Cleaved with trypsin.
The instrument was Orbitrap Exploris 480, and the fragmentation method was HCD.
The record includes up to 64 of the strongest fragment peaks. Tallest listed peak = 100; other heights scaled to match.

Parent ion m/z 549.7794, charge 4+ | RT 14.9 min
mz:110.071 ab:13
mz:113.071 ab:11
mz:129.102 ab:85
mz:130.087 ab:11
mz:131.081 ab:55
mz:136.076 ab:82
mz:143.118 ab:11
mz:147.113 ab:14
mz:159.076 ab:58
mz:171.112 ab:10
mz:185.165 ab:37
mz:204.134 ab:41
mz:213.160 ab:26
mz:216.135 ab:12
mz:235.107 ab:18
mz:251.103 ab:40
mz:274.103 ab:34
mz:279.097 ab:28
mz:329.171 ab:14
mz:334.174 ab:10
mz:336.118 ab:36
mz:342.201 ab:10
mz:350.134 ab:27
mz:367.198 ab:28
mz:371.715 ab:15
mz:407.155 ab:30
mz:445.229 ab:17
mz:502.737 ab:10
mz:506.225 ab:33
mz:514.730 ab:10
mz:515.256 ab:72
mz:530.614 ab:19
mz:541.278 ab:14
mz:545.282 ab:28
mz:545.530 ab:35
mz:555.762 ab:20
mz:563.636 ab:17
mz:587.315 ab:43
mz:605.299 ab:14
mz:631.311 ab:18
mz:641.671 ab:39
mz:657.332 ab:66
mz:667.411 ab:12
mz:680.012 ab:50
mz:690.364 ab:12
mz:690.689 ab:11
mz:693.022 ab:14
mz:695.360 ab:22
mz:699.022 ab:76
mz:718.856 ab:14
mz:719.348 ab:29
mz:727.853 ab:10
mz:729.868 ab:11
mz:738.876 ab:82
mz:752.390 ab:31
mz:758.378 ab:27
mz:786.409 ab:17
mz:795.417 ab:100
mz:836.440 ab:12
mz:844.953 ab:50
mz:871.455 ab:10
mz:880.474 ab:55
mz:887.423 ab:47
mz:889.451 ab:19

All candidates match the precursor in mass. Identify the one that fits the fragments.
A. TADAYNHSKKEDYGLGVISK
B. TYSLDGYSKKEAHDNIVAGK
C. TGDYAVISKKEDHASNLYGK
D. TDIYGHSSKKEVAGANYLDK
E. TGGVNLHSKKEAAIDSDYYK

Answer: C
Matches among the b and y ions: 2 for A, 3 for B, 21 for C, 2 for D and 4 for E.

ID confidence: firm
Annotated peaks:
  110.071 immonium H
  129.102 y1-18
  130.087 y1-17
  131.081 a2
  136.076 immonium Y
  143.118 internal AV-28
  147.113 y1
  159.076 b2
  171.112 internal AV
  185.165 internal VI-28
  204.134 y2
  213.160 internal VI
  216.135 internal SK
  235.107 internal YA
  251.103 internal DY-28
  274.103 b3
  279.097 internal DY
  334.174 internal YAV
  336.118 internal GDY
  350.134 internal DYA
  367.198 y3
  407.155 internal GDYA
  445.229 y8(2+)
  530.614 y14(3+)
  563.636 y15(3+)
  587.315 y16(3+)
  631.311 y11(2+)
  641.671 y17(3+)
  680.012 y18(3+)
  695.360 y12(2+)
  699.022 y19(3+)
  729.868 y13-18(2+)
  738.876 y13(2+)
  752.390 y7
  758.378 b14(2+)
  786.409 y14-18(2+)
  795.417 y14(2+)
  836.440 y15-17(2+)
  844.953 y15(2+)
  880.474 y16(2+)
  889.451 y8